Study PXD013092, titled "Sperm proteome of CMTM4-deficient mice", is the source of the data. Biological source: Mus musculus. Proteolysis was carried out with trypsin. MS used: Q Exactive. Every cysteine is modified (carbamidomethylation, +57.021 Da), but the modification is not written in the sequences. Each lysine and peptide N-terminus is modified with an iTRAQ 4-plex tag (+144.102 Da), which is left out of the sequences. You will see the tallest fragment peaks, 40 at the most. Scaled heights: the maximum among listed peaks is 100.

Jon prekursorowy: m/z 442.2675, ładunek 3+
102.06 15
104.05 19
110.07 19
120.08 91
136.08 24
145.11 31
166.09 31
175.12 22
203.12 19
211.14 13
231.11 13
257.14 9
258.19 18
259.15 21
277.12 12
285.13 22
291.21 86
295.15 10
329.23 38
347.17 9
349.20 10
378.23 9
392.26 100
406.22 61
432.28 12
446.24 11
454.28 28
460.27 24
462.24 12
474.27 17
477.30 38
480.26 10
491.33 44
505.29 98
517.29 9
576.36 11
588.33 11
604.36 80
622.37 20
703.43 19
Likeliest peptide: NFVVVMVTK - secure
Modifications: only the fixed ones
Formula: C56[13C]6H105N13[15N]2O14S
Theoretical neutral mass: 1323.7828 Da
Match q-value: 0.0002
Order not fixed by the main ion series: none
Labelled peaks:
291.21 y1
392.26 y2
491.33 y3
622.37 y4
259.15 b1
406.22 b2
505.29 b3
604.36 b4
703.43 b5
378.23 a2
477.30 a3
576.36 a4
104.05 immonium M
120.08 immonium F
145.11 cleaved tag